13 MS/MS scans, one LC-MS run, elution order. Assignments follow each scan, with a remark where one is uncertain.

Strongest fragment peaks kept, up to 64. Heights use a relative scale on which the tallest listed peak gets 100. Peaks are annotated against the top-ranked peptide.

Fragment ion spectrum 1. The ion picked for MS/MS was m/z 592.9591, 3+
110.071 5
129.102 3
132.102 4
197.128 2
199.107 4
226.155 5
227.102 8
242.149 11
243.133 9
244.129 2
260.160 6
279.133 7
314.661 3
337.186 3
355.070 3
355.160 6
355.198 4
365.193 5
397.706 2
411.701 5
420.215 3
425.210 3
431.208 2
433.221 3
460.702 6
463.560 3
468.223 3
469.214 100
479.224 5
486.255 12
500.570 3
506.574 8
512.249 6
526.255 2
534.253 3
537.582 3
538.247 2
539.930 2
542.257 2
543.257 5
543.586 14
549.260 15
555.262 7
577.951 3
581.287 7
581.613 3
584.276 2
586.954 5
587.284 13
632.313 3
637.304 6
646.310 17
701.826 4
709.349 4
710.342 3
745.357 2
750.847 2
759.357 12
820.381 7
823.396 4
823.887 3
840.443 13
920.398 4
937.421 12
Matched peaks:
| m/z | ion |
|---|---|
| 469.21 | b8^2 |
| 646.31 | b11^2 |
| 587.28 | precursor-NH3^3 |
| 840.44 | y7 |
| 759.36 | b13^2 |
| 486.26 | y4 |
| 937.42 | b8 |
| 242.15 | y2-H2O |
| 243.13 | y2-NH3 |
| 227.10 | int. EP |
| 355.16 | int. PEQ |
| 260.16 | y2 |
| 637.30 | b11-H2O^2 |
| 460.70 | b8-NH3^2 |
| 110.07 | immonium H |
| 411.70 | b7^2 |
| 226.16 | int. PK |
| 586.95 | precursor-H2O^3 |
| 199.11 | int. EP-CO |
| 920.40 | b8-NH3 |
| 132.10 | y1 |
| 355.20 | int. PKE |
| 709.35 | int. PKEPEQ |
| 314.66 | b5^2 |
| 337.19 | int. PKE-H2O |
| 750.85 | b13-NH3^2 |
What it could be:
1. RRGEEGHDPKEPEQL (prob. 0.90)
Protein's organism: Homo sapiens | Observed mass: 1775.855 Da | Peptide ends: one end was not made by the enzyme | Order not fixed by the main ion series: R1-E5, G6-H7, P9-E11, P12-E13

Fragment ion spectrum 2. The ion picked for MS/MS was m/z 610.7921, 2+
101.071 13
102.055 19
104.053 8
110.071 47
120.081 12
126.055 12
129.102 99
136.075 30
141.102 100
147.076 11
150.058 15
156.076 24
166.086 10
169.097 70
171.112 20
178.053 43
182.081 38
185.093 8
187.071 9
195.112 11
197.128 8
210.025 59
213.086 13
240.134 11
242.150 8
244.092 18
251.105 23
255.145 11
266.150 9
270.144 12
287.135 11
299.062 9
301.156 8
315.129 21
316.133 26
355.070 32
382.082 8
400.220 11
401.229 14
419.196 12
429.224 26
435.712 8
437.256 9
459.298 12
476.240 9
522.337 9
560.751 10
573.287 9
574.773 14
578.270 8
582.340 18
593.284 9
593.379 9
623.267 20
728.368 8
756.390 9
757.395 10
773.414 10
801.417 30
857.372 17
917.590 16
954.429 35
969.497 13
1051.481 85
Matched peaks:
| m/z | ion |
|---|---|
| 141.10 | a2 |
| 1051.48 | y9 |
| 169.10 | b2 |
| 110.07 | immonium H |
| 182.08 | y1 |
| 954.43 | y8 |
| 136.08 | immonium Y |
| 429.22 | int. PPPH |
| 623.27 | y5 |
| 857.37 | y7 |
| 574.77 | y10^2 |
| 101.07 | immonium Q |
| 266.15 | b3 |
What it could be:
1. APPPPHPTQDY isolated at M+1 (prob. 0.99)
Protein's organism: Homo sapiens | Observed mass: 1219.570 Da (M+1 peak) | Order not fixed by the main ion series: P5-H6, P7-D10

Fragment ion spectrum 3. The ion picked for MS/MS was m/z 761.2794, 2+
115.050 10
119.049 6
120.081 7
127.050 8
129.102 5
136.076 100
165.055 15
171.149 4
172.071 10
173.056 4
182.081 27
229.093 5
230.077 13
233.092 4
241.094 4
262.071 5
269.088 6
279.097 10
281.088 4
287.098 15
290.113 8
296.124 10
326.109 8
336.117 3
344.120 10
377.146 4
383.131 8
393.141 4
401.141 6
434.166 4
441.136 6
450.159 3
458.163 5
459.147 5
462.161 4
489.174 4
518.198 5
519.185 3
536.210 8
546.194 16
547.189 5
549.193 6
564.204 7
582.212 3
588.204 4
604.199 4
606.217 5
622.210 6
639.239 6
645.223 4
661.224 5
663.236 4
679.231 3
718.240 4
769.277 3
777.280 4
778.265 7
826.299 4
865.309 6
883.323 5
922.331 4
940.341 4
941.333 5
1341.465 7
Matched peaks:
| m/z | ion |
|---|---|
| 136.08 | immonium Y |
| 182.08 | y1 |
| 546.19 | b7-H2O |
| 287.10 | b4 |
| 230.08 | int. GGD |
| 172.07 | b3 |
| 115.05 | b2 |
| 296.12 | y2 |
| 344.12 | b5 |
| 279.10 | y2-NH3 |
| 326.11 | b5-H2O |
| 536.21 | a7 |
| 383.13 | b6-H2O |
| 564.20 | b7 |
| 120.08 | immonium F |
| 865.31 | b10-H2O |
| 401.14 | b6 |
| 269.09 | b4-H2O |
| 639.24 | y7 |
| 622.21 | y7-NH3 |
| 229.09 | int. GGN |
| 941.33 | y10-NH3 |
| 883.32 | b10 |
| 661.22 | b8-H2O |
| 393.14 | y4-NH3 |
| 377.15 | int. N[+0.9840]GFG |
| 940.34 | b11 |
| 173.06 | int. GD |
| 718.24 | b9-H2O |
| 922.33 | b11-H2O |
| 826.30 | y9-NH3 |
| 769.28 | y8-NH3 |
| 679.23 | b8 |
| 336.12 | y3-NH3 |
| 582.21 | y6 |
What it could be:
1. GGGDGGYN[+0.9840]GFGGDGGNY (prob. 0.98)
Protein's organism: Homo sapiens | Observed mass: 1520.544 Da | Order not fixed by the main ion series: G9-F10, G12-G15

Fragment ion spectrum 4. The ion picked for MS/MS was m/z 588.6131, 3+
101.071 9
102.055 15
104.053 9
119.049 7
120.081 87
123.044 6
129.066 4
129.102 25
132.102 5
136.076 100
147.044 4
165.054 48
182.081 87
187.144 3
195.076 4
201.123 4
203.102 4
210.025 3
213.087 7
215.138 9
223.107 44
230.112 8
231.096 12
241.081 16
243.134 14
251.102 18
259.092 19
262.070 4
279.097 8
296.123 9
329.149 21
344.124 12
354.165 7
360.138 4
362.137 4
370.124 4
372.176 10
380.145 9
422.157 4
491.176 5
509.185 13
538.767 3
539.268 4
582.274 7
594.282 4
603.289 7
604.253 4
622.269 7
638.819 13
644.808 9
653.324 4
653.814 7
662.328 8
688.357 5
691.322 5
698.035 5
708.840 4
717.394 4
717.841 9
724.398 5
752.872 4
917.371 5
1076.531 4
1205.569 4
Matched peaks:
| m/z | ion |
|---|---|
| 136.08 | immonium Y |
| 120.08 | immonium F |
| 182.08 | y1 |
| 329.15 | y2 |
| 259.09 | int. EE |
| 241.08 | int. EE-H2O |
| 102.06 | immonium E |
| 231.10 | int. TE |
| 104.05 | immonium M |
| 717.84 | b12^2 |
| 101.07 | immonium Q |
| 215.14 | int. TL |
| 644.81 | b11-H2O^2 |
| 230.11 | int. TQ |
| 603.29 | b10^2 |
| 213.09 | int. TE-H2O |
| 653.81 | b11^2 |
| 582.27 | precursor-H2O^3 |
| 708.84 | b12-H2O^2 |
| 594.28 | b10-H2O^2 |
| 1205.57 | b10 |
| 203.10 | int. TE-CO |
| 717.39 | b6 |
| 360.14 | int. TEE |
| 539.27 | b9^2+i |
| 1076.53 | b9 |
| 538.77 | b9^2 |
| 187.14 | int. TL-CO |
What it could be:
1. MKKDTLTEEETQFY isolated at M+1 (prob. 0.90)
Observed mass: 1762.817 Da (M+1 peak) | Order not fixed by the main ion series: M1-L6, T7-E9

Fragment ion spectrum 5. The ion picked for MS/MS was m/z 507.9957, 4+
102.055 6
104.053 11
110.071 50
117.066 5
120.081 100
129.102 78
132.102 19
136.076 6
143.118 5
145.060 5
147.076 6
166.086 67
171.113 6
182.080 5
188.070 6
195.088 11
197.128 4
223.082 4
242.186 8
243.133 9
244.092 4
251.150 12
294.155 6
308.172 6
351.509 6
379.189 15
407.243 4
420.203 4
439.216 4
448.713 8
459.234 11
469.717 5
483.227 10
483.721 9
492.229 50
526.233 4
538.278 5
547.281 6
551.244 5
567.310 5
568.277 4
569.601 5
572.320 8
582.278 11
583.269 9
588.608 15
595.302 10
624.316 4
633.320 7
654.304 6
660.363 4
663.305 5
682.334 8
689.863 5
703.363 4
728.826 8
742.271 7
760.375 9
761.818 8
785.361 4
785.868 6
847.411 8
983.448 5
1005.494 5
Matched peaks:
| m/z | ion |
|---|---|
| 120.08 | immonium F |
| 166.09 | y1 |
| 110.07 | immonium H |
| 492.23 | b10^2 |
| 588.61 | b18^3 |
| 251.15 | int. LH |
| 582.28 | b12-H2O^2 |
| 104.05 | immonium M |
| 195.09 | int. HG |
| 459.23 | y4 |
| 483.23 | b10-H2O^2 |
| 483.72 | b10-NH3^2 |
| 760.38 | y7 |
| 242.19 | b2 |
| 847.41 | y8 |
| 572.32 | y5 |
| 728.83 | b15^2 |
| 448.71 | b9^2 |
| 294.16 | int. HGV |
| 785.87 | b16^2+i |
| 654.30 | b14-H2O^2 |
| 308.17 | int. LHG |
| 983.45 | b10 |
| 663.31 | b14^2 |
| 145.06 | int. SG |
| 117.07 | int. SG-CO |
| 569.60 | b17^3 |
| 785.36 | b16^2 |
| 420.20 | b8^2 |
| 703.36 | y6 |
What it could be:
1. LKDNSGSHGSPTSGMLHGVF isolated at M+1 (prob. 0.99)
Protein's organism: Homo sapiens | Observed mass: 2027.954 Da (M+1 peak) | Order not fixed by the main ion series: L1-K2, D3-H8, P11-T12

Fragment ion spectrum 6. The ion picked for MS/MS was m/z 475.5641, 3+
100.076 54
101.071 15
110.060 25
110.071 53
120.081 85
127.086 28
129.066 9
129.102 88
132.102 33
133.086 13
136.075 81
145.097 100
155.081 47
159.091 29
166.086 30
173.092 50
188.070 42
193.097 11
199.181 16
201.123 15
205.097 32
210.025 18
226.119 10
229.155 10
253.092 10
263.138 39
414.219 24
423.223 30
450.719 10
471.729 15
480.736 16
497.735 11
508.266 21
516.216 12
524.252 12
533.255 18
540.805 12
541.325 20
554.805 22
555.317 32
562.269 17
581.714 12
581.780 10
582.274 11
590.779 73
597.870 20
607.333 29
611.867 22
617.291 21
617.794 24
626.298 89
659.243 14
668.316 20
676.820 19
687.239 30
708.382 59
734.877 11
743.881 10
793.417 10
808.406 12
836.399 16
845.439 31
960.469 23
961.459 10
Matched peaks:
| m/z | ion |
|---|---|
| 145.10 | a2 |
| 626.30 | y10^2 |
| 120.08 | immonium F |
| 136.08 | immonium Y |
| 590.78 | y9^2 |
| 708.38 | y5 |
| 110.07 | immonium H |
| 173.09 | b2 |
| 155.08 | b2-H2O |
| 205.10 | y1 |
| 845.44 | y6 |
| 423.22 | y6^2 |
| 159.09 | immonium W |
| 607.33 | y4 |
| 414.22 | y6-H2O^2 |
| 617.79 | y10-H2O^2+i |
| 960.47 | y7 |
| 617.29 | y10-H2O^2 |
| 508.27 | y3 |
| 676.82 | y11^2 |
| 562.27 | y8^2 |
| 480.74 | y7^2 |
| 201.12 | int. TV |
| 471.73 | y7-H2O^2 |
| 101.07 | int. AG-CO |
| 253.09 | int. DH |
| 226.12 | b3-H2O |
| 129.07 | int. AG |
What it could be:
1. ATAGYDHTVRFW isolated at M+1 (prob. 0.99)
Protein's organism: Homo sapiens | Observed mass: 1423.670 Da (M+1 peak) | Order not fixed by the main ion series: R10-F11

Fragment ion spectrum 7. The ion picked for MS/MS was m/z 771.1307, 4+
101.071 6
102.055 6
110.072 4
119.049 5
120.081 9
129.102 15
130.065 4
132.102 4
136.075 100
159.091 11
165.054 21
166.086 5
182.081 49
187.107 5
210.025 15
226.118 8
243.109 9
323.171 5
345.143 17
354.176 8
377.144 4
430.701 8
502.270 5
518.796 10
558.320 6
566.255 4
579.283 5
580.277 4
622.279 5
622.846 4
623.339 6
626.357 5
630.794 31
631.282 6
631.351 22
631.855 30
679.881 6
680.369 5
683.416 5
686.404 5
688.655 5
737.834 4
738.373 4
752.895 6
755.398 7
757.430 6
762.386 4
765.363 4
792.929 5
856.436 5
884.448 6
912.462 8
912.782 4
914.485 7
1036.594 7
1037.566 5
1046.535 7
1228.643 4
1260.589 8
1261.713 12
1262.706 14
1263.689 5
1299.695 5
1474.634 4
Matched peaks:
| m/z | ion |
|---|---|
| 136.08 | immonium Y |
| 182.08 | y1 |
| 631.86 | b12^2+i |
| 631.35 | b12^2 |
| 345.14 | y2 |
| 129.10 | b2^2 |
| 1262.71 | b12+i |
| 1261.71 | b12 |
| 159.09 | immonium W |
| 518.80 | b9^2 |
| 354.18 | int. QQP |
| 226.12 | int. QP |
| 1036.59 | b9 |
| 101.07 | immonium Q |
| 679.88 | b13^2 |
| 558.32 | b10-H2O^2 |
| 102.06 | immonium E |
| 323.17 | int. PPQ |
| 683.42 | b6 |
| 622.85 | b12-NH3^2 |
| 566.26 | int. PPQQD |
What it could be:
1. KKIGQQPQQPGAPPQQDYTKAWEEYY isolated at M+3 (prob. 0.80)
2. KKIGQQPQQPGAPPQ[+0.9840]QDYTKAWEEYY isolated at M+2 (prob. 0.10)
Protein's organism: Homo sapiens | Observed mass: 3080.494 Da (M+3 peak)

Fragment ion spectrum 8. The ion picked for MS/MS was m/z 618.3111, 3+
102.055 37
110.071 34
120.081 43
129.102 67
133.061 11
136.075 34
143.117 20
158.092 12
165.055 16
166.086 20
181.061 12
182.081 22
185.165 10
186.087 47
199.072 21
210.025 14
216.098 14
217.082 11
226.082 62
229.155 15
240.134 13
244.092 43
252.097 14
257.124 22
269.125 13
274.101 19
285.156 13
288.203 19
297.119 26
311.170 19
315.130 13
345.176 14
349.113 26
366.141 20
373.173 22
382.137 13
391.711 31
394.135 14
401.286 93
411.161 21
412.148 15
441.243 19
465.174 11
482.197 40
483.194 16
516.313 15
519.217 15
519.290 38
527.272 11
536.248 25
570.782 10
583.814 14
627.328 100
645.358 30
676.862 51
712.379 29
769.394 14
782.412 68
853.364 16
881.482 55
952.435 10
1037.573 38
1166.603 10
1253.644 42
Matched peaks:
| m/z | ion |
|---|---|
| 627.33 | y11^2 |
| 401.29 | y3 |
| 782.41 | y6 |
| 226.08 | b2-H2O |
| 881.48 | y7 |
| 676.86 | y12^2 |
| 186.09 | int. NA |
| 244.09 | b2 |
| 1253.64 | y11 |
| 482.20 | b5-H2O |
| 519.29 | y9^2 |
| 1037.57 | y9 |
| 102.06 | a1 |
| 110.07 | immonium H |
| 391.71 | y6^2 |
| 645.36 | y5 |
| 712.38 | y13^2 |
| 297.12 | b3-H2O |
| 257.12 | int. ANA |
| 373.17 | int. VSEG |
| 411.16 | b4-H2O |
| 199.07 | int. SE-H2O |
| 274.10 | int. SEG |
| 441.24 | y7^2 |
| 288.20 | y2 |
| 516.31 | y4 |
| 412.15 | b4-NH3 |
| 769.39 | y14^2 |
| 583.81 | y10^2 |
| 216.10 | a2 |
| 315.13 | b3 |
| 285.16 | int. NAV |
| 382.14 | int. HED |
| 158.09 | int. NA-CO |
| 217.08 | int. SE |
| 1166.60 | y10 |
What it could be:
1. ENANAVSEGVVHEDLRL isolated at M+1 (prob. 0.99)
Protein's organism: Homo sapiens | Observed mass: 1851.911 Da (M+1 peak) | Order not fixed by the main ion series: E1-N2, G9-V10, R16-L17

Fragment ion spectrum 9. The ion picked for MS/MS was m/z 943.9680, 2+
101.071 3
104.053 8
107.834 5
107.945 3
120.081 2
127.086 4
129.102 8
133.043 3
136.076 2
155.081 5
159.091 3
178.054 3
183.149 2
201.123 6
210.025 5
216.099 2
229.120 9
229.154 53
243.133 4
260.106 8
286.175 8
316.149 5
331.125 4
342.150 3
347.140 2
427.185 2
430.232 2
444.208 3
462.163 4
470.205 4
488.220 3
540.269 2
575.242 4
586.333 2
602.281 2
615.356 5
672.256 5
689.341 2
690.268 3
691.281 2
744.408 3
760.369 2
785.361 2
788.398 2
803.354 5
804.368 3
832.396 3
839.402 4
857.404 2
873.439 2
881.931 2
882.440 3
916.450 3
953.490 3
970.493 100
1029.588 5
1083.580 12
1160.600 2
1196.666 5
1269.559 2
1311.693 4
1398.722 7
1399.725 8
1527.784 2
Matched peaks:
| m/z | ion |
|---|---|
| 970.49 | y8 |
| 1083.58 | y9 |
| 229.12 | b2 |
| 260.11 | int. MQ |
| 1399.73 | y12+i |
| 104.05 | immonium M |
| 1398.72 | y12 |
| 201.12 | a2 |
| 803.35 | b7 |
| 1196.67 | y10 |
| 615.36 | y5 |
| 316.15 | int. SDL |
| 672.26 | b6-H2O |
| 1311.69 | y11 |
| 575.24 | b5 |
| 462.16 | int. MQSD |
| 331.13 | int. QSD |
| 243.13 | y2-NH3 |
| 470.21 | b4-H2O |
| 690.27 | b6 |
| 744.41 | y6 |
| 444.21 | int. QSDL |
| 916.45 | b8 |
| 342.15 | b3-H2O |
| 101.07 | immonium Q |
| 488.22 | b4 |
| 785.36 | b7-H2O |
| 216.10 | int. QS |
| 873.44 | y7 |
| 347.14 | int. MQS |
What it could be:
1. EVMQSDLIPEEQRAQL isolated at M+1 (prob. 0.99)
Protein's organism: Homo sapiens | Observed mass: 1885.921 Da (M+1 peak) | Order not fixed by the main ion series: E1-V2, M3-Q4, Q12-L16

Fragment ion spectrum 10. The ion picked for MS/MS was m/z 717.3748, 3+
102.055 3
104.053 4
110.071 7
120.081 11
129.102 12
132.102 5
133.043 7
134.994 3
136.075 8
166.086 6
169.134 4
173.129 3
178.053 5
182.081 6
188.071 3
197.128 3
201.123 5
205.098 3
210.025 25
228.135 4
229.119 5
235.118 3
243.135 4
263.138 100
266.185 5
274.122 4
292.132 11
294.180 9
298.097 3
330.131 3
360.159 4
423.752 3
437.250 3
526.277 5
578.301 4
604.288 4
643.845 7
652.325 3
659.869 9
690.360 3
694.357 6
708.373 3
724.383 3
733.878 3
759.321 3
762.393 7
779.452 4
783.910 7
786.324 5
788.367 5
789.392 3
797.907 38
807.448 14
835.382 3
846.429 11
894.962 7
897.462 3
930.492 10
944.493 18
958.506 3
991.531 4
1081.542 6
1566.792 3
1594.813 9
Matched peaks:
| m/z | ion |
|---|---|
| 263.14 | y2 |
| 797.91 | b18^2 |
| 944.49 | b21^2 |
| 807.45 | b9 |
| 120.08 | immonium F |
| 846.43 | b19^2 |
| 294.18 | int. PPV |
| 1594.81 | b18 |
| 762.39 | b17^2 |
| 894.96 | b20^2 |
| 110.07 | immonium H |
| 166.09 | y1 |
| 694.36 | b8 |
| 526.28 | b6 |
| 991.53 | b11 |
| 169.13 | int. PV-CO |
| 779.45 | a9 |
| 690.36 | b15^2 |
| 733.88 | b16^2 |
| 789.39 | b18-NH3^2 |
| 235.12 | int. PH |
| 197.13 | int. PV |
What it could be:
1. SGRGPAPAIPSPGPHSGAPPVPF (prob. 0.99)
Protein's organism: Homo sapiens | Observed mass: 2149.103 Da | Peptide ends: one end was not made by the enzyme | Order not fixed by the main ion series: S1-A6, P7-A8, P10-S11, P12-H15

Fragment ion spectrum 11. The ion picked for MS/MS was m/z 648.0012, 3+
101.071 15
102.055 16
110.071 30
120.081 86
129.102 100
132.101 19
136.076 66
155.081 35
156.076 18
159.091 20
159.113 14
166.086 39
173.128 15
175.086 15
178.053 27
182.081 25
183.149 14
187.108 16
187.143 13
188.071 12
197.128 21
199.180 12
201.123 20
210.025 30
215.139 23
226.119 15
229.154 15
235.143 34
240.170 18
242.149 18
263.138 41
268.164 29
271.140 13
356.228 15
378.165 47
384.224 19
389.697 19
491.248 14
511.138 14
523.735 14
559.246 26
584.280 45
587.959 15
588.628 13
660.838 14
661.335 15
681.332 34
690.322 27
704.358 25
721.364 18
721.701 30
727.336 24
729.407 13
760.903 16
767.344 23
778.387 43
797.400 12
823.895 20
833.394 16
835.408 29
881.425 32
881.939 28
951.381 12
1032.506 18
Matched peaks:
| m/z | ion |
|---|---|
| 120.08 | immonium F |
| 584.28 | y5 |
| 778.39 | y7 |
| 681.33 | y6 |
| 110.07 | immonium H |
| 835.41 | y8 |
| 268.16 | int. PGI |
| 559.25 | b5 |
| 727.34 | b7 |
| 389.70 | y7^2 |
| 156.08 | y1 |
| 101.07 | a1 |
| 226.12 | int. APG |
What it could be:
1. QQSTNPAPGILGPPPPSFH (prob. 0.90)
Protein's organism: Homo sapiens | Observed mass: 1940.982 Da | Peptide ends: one end was not made by the enzyme | Order not fixed by the main ion series: Q1-N5, P6-A7, P8-L11, P15-F18

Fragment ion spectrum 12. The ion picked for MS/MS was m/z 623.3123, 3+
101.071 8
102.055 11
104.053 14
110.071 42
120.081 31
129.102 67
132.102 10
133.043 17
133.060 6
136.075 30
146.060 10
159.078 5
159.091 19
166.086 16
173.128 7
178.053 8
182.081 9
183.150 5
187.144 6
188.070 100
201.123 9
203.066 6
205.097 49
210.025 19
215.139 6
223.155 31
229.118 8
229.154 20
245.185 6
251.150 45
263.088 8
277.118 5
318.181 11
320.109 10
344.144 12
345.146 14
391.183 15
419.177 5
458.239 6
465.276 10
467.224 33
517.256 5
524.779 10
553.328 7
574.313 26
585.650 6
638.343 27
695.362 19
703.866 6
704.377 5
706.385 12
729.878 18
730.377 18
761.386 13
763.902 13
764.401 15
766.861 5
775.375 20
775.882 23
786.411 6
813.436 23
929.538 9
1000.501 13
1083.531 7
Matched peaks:
| m/z | ion |
|---|---|
| 205.10 | y1 |
| 251.15 | b2 |
| 110.07 | immonium H |
| 467.22 | b4 |
| 223.16 | a2 |
| 638.34 | b11^2 |
| 574.31 | b10^2 |
| 775.88 | b13^2+i |
| 775.38 | b13^2 |
| 695.36 | b12^2 |
| 159.09 | immonium W |
| 133.04 | immonium C(cam) |
| 318.18 | y2 |
| 524.78 | b9^2 |
| 101.07 | immonium Q |
| 766.86 | b13-NH3^2 |
What it could be:
1. HLTDPSQRLVQNC[+57.0215]LW isolated at M+1 (prob. 0.99)
Protein's organism: Homo sapiens | Observed mass: 1866.915 Da (M+1 peak) | Order not fixed by the main ion series: H1-L2, T3-D4, P5-L9

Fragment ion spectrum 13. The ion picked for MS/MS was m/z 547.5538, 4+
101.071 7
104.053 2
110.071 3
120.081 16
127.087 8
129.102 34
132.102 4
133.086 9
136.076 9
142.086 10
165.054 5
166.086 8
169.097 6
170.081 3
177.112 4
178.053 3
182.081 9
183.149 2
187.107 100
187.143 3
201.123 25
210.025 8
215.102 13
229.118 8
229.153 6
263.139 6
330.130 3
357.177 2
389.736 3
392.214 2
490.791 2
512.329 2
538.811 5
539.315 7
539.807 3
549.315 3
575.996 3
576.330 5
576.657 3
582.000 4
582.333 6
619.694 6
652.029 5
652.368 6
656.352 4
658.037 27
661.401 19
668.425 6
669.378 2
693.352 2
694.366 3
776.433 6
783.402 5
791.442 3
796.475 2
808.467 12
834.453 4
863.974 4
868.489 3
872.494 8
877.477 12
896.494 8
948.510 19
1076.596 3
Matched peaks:
| m/z | ion |
|---|---|
| 187.11 | a2 |
| 658.04 | y17^3 |
| 201.12 | int. DL-CO |
| 661.40 | y5 |
| 948.51 | y8 |
| 215.10 | b2 |
| 808.47 | y14^2 |
| 877.48 | y7 |
| 182.08 | y1 |
| 136.08 | immonium Y |
| 872.49 | y15^2 |
| 229.12 | int. DL |
| 101.07 | immonium Q |
| 539.32 | y14^3 |
| 652.37 | y11^2 |
| 619.69 | y16^3 |
| 582.33 | y15^3+i |
| 776.43 | y6 |
| 538.81 | y9^2 |
| 582.00 | y15^3 |
| 863.97 | y15-NH3^2 |
| 330.13 | b3 |
| 1076.60 | y9 |
| 392.21 | y3 |
| 357.18 | int. DLQ |
| 512.33 | int. RNIK |
What it could be:
1. DVDLQGVRNIKATDLRPIY isolated at M+1 (prob. 0.99)
Protein's organism: Homo sapiens | Observed mass: 2186.186 Da (M+1 peak) | Order not fixed by the main ion series: D1-V2, G6-R8, N9-I10, L15-R16, P17-I18

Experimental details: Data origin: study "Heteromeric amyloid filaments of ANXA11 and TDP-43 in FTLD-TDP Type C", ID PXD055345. Organism(s): Homo sapiens. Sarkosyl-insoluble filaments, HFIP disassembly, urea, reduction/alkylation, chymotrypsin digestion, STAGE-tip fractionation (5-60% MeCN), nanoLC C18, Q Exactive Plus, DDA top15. Sample conditions: material: prefrontal cortex, sarkosyl-insoluble filament extract; clinical group: FTLD-TDP type C; extract: sarkosyl-insoluble, chymotrypsin digest; fraction: 1. The sample was digested using chymotrypsin. Instrument and fragmentation method: Q Exactive Plus, HCD.